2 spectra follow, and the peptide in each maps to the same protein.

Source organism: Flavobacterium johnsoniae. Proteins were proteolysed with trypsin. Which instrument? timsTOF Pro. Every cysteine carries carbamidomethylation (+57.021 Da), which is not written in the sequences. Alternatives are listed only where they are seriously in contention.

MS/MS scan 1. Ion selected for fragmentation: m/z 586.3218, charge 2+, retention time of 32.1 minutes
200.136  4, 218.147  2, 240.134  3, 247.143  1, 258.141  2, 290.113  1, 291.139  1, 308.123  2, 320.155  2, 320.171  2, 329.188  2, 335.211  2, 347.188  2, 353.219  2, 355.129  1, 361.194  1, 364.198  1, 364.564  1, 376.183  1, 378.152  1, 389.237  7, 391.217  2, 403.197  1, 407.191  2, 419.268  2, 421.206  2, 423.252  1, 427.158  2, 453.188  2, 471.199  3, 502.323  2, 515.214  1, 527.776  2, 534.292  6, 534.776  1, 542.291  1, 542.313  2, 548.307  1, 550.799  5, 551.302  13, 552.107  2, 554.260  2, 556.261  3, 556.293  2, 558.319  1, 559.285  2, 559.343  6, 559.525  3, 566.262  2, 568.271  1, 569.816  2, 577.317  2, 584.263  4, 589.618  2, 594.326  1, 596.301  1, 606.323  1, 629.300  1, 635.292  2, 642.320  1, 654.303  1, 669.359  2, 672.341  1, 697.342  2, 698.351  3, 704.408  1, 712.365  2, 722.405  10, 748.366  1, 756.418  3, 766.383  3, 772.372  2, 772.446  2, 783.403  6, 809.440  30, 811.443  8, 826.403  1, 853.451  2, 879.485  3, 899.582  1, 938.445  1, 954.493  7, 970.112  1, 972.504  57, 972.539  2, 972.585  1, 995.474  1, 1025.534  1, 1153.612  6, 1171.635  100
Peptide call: AKYSYGILEK, 99%
Ion assignments: 200.14 b2; 258.14 y2-H2O; 290.11 SYG-H2O internal; 308.12 SYG internal; 335.21 a3; 389.24 y3; 421.21 SYGI internal; 502.32 y4; 542.29 y9-NH3^2; 542.31 y5-NH3; 550.80 y9^2; 559.34 y5; 577.32 p-H2O^2; 722.41 y6; 766.38 b7-NH3; 783.40 b7; 809.44 y7; 954.49 y8-H2O; 972.50 y8; 1025.53 b9; 1171.64 p

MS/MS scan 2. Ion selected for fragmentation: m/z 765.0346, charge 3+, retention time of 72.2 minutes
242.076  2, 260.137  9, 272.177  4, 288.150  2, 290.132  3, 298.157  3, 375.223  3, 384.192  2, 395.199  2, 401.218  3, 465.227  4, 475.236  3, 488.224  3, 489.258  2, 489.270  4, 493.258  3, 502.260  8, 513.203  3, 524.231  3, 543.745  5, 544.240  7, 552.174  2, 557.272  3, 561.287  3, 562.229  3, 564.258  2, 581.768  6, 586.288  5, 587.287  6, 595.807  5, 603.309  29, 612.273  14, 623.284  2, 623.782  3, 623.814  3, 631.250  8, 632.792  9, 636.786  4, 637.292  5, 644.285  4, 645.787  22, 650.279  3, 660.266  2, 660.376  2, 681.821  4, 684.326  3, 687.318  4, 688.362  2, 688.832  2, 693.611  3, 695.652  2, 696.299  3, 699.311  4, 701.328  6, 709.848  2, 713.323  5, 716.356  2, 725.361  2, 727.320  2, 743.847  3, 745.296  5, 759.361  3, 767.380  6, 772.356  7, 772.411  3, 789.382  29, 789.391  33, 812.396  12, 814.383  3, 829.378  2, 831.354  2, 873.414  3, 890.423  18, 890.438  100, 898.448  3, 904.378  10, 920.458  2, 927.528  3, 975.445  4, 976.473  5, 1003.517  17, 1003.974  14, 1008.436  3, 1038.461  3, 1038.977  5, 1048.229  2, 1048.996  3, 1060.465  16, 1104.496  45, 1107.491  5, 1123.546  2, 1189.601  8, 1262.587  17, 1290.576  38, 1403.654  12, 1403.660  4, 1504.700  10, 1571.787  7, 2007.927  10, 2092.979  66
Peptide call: SLSNSSHVYEWITWNNDLK, 99%
Ion assignments: 288.15 b3; 375.22 y3; 384.19 b4-H2O; 395.20 y6^2; 401.22 WIT internal; 488.22 b9^2; 489.27 y4; 493.26 y8-H2O^2; 502.26 y8^2; 543.75 b10-H2O^2; 544.24 b10-NH3^2; 586.29 y5-NH3; 603.31 y5; 636.79 b11-H2O^2; 637.29 b11-H2O^2 M+1; 645.79 b11^2; 696.30 b7-NH3; 713.32 b7; 743.85 b13-H2O^2; 759.36 p-NH3^3; 772.36 y6-NH3; 789.39 y6; 812.40 b8; 873.41 y7-NH3; 890.44 y7; 975.45 b9; 1003.52 y8; 1008.44 b17-H2O^2; 1038.46 y17-NH3^2; 1104.50 b10; 1189.60 y9; 1262.59 a11; 1290.58 b11; 1403.66 b12; 1504.70 b13; 2092.98 y17

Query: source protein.
Small ribosomal subunit protein uS4 (rpsD, A5FN16).

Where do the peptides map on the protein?
AKYSYGILEK (58-67), SLSNSSHVYEWITWNNDLK (155-173).

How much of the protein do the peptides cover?
29 out of 201 residues (14%).